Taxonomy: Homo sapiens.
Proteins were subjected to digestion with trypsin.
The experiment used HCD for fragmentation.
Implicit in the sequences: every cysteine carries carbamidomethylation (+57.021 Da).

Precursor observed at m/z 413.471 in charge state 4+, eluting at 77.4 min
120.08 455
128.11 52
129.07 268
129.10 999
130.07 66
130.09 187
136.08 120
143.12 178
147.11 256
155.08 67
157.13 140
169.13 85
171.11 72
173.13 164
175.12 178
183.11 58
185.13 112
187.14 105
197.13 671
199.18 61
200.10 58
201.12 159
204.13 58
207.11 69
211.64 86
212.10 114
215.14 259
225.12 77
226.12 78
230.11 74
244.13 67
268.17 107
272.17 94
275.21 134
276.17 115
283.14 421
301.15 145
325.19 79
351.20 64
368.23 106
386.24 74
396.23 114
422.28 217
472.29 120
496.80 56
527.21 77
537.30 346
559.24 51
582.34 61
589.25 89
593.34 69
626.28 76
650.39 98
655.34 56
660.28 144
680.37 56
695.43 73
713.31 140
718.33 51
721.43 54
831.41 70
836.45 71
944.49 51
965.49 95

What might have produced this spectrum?
- EIVTDKEDALDFKK [0.99]

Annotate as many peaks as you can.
{"120.08": "F immonium", "129.10": "y1-H2O", "130.09": "y1-NH3", "147.11": "y1", "211.64": "y3++", "215.14": "a2", "225.12": "b2-H2O", "275.21": "y2", "422.28": "y3", "537.30": "y4", "650.39": "y5", "655.34": "y11++", "721.43": "y6", "836.45": "y7", "965.49": "y8"}

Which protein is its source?
Cyclin-dependent kinase 13 (CDK13, Q14004), residues 769 to 782.

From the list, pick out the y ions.
y1, y2, y3, y4, y5, y6, y7, y8 and y11.

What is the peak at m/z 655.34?
The m/z 655.34 peak is y11++, meaning the last 11 residues (TDKEDALDFKK), charge 2+.

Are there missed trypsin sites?
It contains 2, located after K6 and K13.